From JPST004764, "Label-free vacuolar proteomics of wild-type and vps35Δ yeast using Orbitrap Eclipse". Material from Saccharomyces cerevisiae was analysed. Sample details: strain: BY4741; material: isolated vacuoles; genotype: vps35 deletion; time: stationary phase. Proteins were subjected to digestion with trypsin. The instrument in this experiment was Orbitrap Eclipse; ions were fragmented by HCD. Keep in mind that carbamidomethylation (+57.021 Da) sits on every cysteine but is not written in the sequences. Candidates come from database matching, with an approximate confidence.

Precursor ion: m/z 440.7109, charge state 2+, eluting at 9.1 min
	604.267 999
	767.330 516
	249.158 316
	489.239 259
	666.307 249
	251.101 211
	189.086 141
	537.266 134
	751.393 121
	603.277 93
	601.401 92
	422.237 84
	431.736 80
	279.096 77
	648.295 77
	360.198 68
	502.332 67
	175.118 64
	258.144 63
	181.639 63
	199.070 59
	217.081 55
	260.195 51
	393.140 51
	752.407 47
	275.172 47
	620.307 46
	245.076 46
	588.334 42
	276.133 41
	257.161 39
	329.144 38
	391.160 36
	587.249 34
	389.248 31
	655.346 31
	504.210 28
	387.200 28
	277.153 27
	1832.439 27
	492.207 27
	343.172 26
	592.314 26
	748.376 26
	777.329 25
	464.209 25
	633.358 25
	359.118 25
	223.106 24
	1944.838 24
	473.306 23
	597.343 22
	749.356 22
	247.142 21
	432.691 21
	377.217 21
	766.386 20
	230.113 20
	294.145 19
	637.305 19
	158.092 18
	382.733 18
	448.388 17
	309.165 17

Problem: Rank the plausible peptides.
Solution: LYDENAR
Probability correct: 0.99

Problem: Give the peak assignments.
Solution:
175.118,y_1
360.198,y_3
489.239,y_4
604.267,y_5
767.330,y_6
277.153,b_2
158.092,y_1-NH3
343.172,y_3-NH3
249.158,a_2
217.081,internal-DE-CO
245.076,internal-DE
251.101,internal-YD-CO
279.096,internal-YD
359.118,internal-DEN

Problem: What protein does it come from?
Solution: Protein LST7 (LST7, P53237), residues 120 to 126.

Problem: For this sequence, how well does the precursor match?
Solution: Compared with the calculated m/z (440.7116), the error amounts to -1.6 ppm.

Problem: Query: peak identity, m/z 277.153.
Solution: Ion b_2 is the peak at m/z 277.153: the first 2 residues (LY), charge 1+.

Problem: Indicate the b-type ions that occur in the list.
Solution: b2.